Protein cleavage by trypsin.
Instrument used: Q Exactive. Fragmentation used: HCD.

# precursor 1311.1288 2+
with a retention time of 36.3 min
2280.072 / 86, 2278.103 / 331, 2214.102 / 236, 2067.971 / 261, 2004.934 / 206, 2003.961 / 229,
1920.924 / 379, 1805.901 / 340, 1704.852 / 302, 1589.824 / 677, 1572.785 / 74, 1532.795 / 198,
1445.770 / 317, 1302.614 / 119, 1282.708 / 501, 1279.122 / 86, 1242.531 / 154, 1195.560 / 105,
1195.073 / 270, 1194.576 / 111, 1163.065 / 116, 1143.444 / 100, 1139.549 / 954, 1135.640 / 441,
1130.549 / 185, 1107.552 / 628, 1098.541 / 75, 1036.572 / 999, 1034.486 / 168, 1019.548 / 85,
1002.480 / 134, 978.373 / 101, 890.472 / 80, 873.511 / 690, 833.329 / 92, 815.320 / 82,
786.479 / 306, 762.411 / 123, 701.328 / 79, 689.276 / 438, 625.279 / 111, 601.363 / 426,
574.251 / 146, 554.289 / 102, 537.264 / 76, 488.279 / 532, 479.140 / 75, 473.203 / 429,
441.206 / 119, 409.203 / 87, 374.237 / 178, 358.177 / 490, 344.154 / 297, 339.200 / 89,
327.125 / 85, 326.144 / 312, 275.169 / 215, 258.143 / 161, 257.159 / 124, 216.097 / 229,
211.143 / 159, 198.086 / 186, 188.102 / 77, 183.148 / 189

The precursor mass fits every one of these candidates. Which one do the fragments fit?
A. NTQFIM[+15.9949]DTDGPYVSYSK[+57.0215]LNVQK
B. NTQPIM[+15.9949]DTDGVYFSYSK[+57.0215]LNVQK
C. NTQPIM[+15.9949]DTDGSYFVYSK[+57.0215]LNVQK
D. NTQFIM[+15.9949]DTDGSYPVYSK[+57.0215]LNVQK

The answer is C. Match counts for b and y ions: 11 for A, 21 for B, 24 for C and 12 for D.

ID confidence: 90%
Peaks accounted for:
183.148 internal PI-28
188.102 a(2)
198.086 b(2)-18
211.143 internal PI
216.097 b(2)
257.159 y(2)-18
258.143 y(2)-17
275.169 y(2)
326.144 b(3)-18
327.125 b(3)-17
339.200 internal QPI
344.154 b(3)
358.177 internal PIM[+15.9949]
374.237 y(3)
441.206 b(4)
473.203 internal PIM[+15.9949]D
479.140 internal M[+15.9949]DTD
488.279 y(4)
537.264 b(5)-17
554.289 b(5)
574.251 internal PIM[+15.9949]DT
601.363 y(5)
689.276 internal PIM[+15.9949]DTD
701.328 b(6)
786.479 y(6)
873.511 y(7)
1002.480 y(17)-64^2
1019.548 y(8)-17
1034.486 y(17)^2
1036.572 y(8)
1107.552 y(19)-64^2
1130.549 y(19)-18^2
1135.640 y(9)
1139.549 y(19)^2
1194.576 y(20)-18^2
1195.073 y(20)-17^2
1279.122 parent-64^2
1282.708 y(10)
1302.614 parent-17^2
1445.770 y(11)
1532.795 y(12)
1572.785 y(13)-17
1589.824 y(13)
1704.852 y(14)
1805.901 y(15)
1920.924 y(16)
2003.961 y(17)-64
2067.971 y(17)
2214.102 y(19)-64
2278.103 y(19)